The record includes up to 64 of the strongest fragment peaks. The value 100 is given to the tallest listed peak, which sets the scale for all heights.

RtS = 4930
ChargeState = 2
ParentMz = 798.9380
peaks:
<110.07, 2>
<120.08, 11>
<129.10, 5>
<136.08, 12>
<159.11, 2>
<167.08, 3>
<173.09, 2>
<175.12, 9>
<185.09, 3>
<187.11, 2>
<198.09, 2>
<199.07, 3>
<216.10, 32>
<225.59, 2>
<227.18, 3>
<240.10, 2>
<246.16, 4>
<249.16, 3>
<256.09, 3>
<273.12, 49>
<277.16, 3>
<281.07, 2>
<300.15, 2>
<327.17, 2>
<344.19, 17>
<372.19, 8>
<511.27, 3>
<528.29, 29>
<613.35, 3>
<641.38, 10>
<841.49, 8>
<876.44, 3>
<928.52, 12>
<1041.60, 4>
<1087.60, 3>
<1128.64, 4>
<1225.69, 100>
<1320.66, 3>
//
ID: SQGVPSLSSLLPGAQR (99%)
Formula: C68H117N21O23
Calculated monoisotopic mass: 1595.8631 Da
Explained intensity: 82%
Bonds covered: 10 of 15
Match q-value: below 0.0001
Taxon: Solanum lycopersicum
Fragment annotation:
167.08: int. PS-H2O
175.12: y1
185.09: int. PS
198.09: b2-H2O
199.07: b2-NH3
216.10: b2
227.18: int. LL
256.09: b3-NH3
273.12: b3
344.19: a4
372.19: b4
511.27: y5-NH3
528.29: y5
613.35: y12^2+
641.38: y6
841.49: y8
928.52: y9
1041.60: y10
1128.64: y11
1225.69: y12

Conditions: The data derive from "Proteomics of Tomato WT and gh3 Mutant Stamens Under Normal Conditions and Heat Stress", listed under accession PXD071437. The sample material stems from Solanum lycopersicum. Recorded for this sample: strain: Micro-Tom; material: stamens from 10 mm floral buds. Proteins were digested with trypsin. MS/MS acquired on Q Exactive.